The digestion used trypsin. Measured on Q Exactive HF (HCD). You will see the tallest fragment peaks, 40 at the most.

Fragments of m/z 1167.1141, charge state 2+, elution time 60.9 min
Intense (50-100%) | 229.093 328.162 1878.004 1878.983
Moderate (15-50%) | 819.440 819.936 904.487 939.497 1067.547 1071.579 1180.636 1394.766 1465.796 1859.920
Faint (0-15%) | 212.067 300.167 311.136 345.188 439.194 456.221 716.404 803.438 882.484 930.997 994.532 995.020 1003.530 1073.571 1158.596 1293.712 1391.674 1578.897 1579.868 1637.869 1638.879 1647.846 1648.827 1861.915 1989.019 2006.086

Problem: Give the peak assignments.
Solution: y7 = 716.404 | y8 = 803.438 | y9 = 904.487 | y10 = 1067.547 | y11 = 1180.636 | y12 = 1293.712 | y13 = 1394.766 | y14 = 1465.796 | y15 = 1578.897 | y18 = 1878.004 | y18^2 = 939.497 | y19 = 2006.086 | y19^2 = 1003.530 | b2 = 229.093 | b3 = 328.162 | b4 = 456.221 | y18-NH3^2 = 930.997 | y19-NH3 = 1989.019 | y19-H2O^2 = 994.532 | y19-NH3^2 = 995.020 | b2-NH3 = 212.067 | b3-NH3 = 311.136 | b4-NH3 = 439.194 | b18-NH3 = 1859.920 | a3 = 300.167 | precursor-NH3^2 = 1158.596

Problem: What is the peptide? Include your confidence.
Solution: NNVQPSDLATLIYTSGTTGRPK
ID confidence: firm, 99%